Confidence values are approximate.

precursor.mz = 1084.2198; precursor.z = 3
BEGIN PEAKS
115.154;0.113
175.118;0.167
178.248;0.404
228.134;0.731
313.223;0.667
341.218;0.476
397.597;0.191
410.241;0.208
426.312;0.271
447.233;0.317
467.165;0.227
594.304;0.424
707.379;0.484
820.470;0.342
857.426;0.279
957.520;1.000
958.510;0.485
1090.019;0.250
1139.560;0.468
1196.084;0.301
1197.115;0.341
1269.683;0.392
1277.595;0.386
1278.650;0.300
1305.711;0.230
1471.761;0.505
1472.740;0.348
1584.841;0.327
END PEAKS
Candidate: IGGLINEYLTDDSFQLSDQAIHLLFSANR, probability 90%
Molecular formula: C145H224N38O47; Precursor mass error: +2.1 ppm; Backbone bonds with an ion: 13 of 28; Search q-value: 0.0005; Observed mass: 3249.638 Da
Annotation:
BEGIN PEAKS
115.154;0.113 (?)
175.118;0.167 (y(1))
178.248;0.404 (?)
228.134;0.731 (b(3))
313.223;0.667 (a(4))
341.218;0.476 (b(4))
397.597;0.191 (?)
410.241;0.208 (?)
426.312;0.271 (?)
447.233;0.317 (y(4))
467.165;0.227 (?)
594.304;0.424 (y(5))
707.379;0.484 (y(6))
820.470;0.342 (y(7))
857.426;0.279 (?)
957.520;1.000 (y(8))
958.510;0.485 (?)
1090.019;0.250 (?)
1139.560;0.468 (y(20)²⁺)
1196.084;0.301 (y(21)²⁺)
1197.115;0.341 (?)
1269.683;0.392 (y(11))
1277.595;0.386 (?)
1278.650;0.300 (?)
1305.711;0.230 (?)
1471.761;0.505 (y(13))
1472.740;0.348 (b(27)-H2O²⁺)
1584.841;0.327 (y(14))
END PEAKS

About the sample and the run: The sample: organism: Saccharomyces cerevisiae. Proteins were cut into peptides with trypsin. Fragmentation method: HCD.